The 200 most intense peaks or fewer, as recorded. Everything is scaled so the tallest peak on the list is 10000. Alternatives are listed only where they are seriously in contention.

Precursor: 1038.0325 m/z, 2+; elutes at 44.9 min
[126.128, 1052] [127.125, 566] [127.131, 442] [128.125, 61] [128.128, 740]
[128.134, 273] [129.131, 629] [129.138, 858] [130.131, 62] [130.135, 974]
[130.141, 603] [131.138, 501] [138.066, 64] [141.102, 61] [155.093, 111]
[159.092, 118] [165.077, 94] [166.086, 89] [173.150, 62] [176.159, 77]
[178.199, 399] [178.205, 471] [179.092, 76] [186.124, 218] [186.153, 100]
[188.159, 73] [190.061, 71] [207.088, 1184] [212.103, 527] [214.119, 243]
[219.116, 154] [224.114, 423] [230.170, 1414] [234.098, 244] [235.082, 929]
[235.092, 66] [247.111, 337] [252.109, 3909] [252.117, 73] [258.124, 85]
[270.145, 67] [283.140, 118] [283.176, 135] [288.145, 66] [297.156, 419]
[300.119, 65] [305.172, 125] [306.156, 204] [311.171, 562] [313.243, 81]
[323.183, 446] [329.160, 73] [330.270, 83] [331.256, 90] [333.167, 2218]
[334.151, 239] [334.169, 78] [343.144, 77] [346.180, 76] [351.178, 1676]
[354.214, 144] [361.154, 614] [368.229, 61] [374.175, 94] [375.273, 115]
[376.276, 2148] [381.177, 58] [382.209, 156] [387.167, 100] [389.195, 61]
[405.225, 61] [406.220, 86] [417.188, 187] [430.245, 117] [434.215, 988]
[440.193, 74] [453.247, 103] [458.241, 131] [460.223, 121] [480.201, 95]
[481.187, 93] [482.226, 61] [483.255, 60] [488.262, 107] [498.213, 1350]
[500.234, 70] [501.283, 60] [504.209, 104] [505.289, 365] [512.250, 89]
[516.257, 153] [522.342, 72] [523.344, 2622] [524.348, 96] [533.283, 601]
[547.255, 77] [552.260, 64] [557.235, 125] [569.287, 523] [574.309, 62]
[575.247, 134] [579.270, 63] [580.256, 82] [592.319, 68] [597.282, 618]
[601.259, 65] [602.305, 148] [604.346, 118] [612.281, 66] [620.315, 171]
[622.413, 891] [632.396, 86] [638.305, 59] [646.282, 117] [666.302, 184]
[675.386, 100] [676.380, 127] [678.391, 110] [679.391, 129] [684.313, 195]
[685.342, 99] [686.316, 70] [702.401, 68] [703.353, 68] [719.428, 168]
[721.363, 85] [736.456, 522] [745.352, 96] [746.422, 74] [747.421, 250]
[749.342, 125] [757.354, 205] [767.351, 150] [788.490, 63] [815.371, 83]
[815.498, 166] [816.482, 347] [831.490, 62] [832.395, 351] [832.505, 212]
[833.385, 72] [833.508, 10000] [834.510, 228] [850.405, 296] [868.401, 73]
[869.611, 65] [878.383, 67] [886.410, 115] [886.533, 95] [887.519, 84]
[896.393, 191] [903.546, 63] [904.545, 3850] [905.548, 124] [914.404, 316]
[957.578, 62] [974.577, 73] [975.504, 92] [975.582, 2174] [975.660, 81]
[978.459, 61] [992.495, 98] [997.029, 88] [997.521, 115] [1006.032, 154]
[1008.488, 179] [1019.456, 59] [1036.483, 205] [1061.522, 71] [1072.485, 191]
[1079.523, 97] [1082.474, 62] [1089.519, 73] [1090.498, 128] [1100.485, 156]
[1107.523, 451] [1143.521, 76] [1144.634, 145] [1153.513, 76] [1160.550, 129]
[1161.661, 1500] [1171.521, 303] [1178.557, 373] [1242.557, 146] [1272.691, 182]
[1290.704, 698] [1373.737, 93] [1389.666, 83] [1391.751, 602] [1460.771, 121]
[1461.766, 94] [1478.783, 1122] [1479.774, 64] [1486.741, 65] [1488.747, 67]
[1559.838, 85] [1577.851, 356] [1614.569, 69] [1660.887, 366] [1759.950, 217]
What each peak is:
376.276	y(1) +K(tmt)
523.344	y(2) +F
622.413	y(3) +V
736.456	y(4) +N
833.508	y(5) +P
904.545	y(6) +A
975.582	y(7) +A
1161.661	y(8) +W
1290.704	y(9) +E
1391.751	y(10) +T
1478.783	y(11) +S
1577.851	y(12) +V
252.109	b(2) +HN
351.178	b(3) +V
498.213	b(4) +M(ox)
597.282	b(5) +V
684.313	b(6) +S
914.404	b(8) +TE
1100.485	b(9) +W
1171.521	b(10) +A
1242.557	b(11) +A
850.405	b(15)^2
719.428	y(4)-NH3
816.482	y(5)-NH3
887.519	y(6)-NH3
1144.634	y(8)-NH3
1272.691	y(9)-H2O
1373.737	y(10)-H2O
1460.771	y(11)-H2O
1559.838	y(12)-H2O
1660.887	y(13)-CH4SO
1759.950	y(14)-CH4SO
234.098	b(2)-H2O
235.082	b(2)-NH3
333.167	b(3)-H2O
334.151	b(3)-NH3
434.215	b(4)-CH4SO
480.201	b(4)-H2O
481.187	b(4)-NH3
533.283	b(5)-CH4SO
579.270	b(5)-H2O
580.256	b(5)-NH3
620.315	b(6)-CH4SO
666.302	b(6)-H2O
721.363	b(7)-CH4SO
767.351	b(7)-H2O
896.393	b(8)-H2O
1036.483	b(9)-CH4SO
1082.474	b(9)-H2O
1107.523	b(10)-CH4SO
1153.513	b(10)-H2O
1178.557	b(11)-CH4SO
224.114	a(2)
323.183	a(3)
569.287	a(5)
886.410	a(8)
1072.485	a(9)
1143.521	a(10)
1006.032	prec-CH4SO^2
186.124	internal-NV-CO
212.103	internal-PN
214.119	internal-NV
219.116	internal-VM(ox)-CO
247.111	internal-VM(ox)
258.124	internal-WA
283.140	internal-APN
311.171	internal-PNV
329.160	internal-WAA
346.180	internal-VM(ox)V
361.154	internal-NVM(ox)
382.209	internal-APNV
387.167	internal-EWA
458.241	internal-PNVF
460.223	internal-NVM(ox)V
504.209	internal-STEW
159.092	W immonium
230.170	whole tag
126.128	tag reporter
127.125	tag reporter
127.131	tag reporter
128.125	tag reporter
128.128	tag reporter
128.134	tag reporter
129.131	tag reporter
129.138	tag reporter
130.131	tag reporter
130.135	tag reporter
130.141	tag reporter
131.138	tag reporter
334.169	b(3)-H2O isotope
524.348	y(2) isotope
834.510	y(5) isotope
905.548	y(6) isotope
1461.766	y(11)-H2O isotope
1479.774	y(11) isotope
ID: HNVM(ox)VSTEWAAPNVFK(tmt) [99%]
Calculated mass: 2074.0509 Da
Precursor error: -0.2 ppm
Intensity explained: 83%
Bond coverage: 14 of 15

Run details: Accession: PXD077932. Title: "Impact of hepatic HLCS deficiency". Organism: Mus musculus. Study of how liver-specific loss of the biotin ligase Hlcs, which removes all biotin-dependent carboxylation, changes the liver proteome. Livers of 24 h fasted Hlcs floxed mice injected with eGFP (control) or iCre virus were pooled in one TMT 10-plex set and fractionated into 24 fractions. The digesting enzyme was trypsin. The spectra come from Orbitrap Fusion Lumos, and fragmentation was by HCD.